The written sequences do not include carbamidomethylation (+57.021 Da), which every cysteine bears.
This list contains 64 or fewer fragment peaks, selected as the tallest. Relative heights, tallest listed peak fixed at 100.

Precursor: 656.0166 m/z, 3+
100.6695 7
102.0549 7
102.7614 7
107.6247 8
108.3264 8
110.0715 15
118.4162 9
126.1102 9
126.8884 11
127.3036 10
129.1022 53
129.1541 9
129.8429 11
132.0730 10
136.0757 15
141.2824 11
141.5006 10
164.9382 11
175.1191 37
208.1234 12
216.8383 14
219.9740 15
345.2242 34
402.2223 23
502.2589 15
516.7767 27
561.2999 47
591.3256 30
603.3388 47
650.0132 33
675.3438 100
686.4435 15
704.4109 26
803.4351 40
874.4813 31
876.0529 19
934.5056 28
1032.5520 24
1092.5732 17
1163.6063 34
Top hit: SRFTVLTESAAKNTDAVR (0.99)
Error: +0.0 ppm
Explained intensity: 61%
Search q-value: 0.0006
Protein's organism: Homo sapiens
Precursor neutral mass: 1965.028 Da
Stretches of unproven order: S1-V5, T7-E8, S9-A10, T14-D15, A16-V17
Peak assignments:
- y6, 675.3438
- y5, 561.2999
- y7, 803.4351
- y1, 175.1191
- y3, 345.2242
- b11, 1163.6063
- precursor-H2O^3, 650.0132
- y8, 874.4813
- b5, 591.3256
- b8, 934.5056
- y10^2, 516.7767
- b6, 704.4109
- y10, 1032.5520
- y7^2, 402.2223
- b10, 1092.5732
- immonium E, 102.0549

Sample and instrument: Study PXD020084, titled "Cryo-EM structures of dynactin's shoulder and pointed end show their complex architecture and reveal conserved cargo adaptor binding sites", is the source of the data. The sample was prepared from Homo sapiens. Sample conditions: run type: fraction series; material: purified dynactin complex from brain; treatment: BS3 crosslinking; dose: 1.5 mM BS3; time: 2 hours crosslinking at 4 °C; extract: strong cation exchange crosslink enrichment; fraction: SCX fractions 22-23. For digestion, trypsin was used. MS/MS acquired on Orbitrap Fusion Lumos.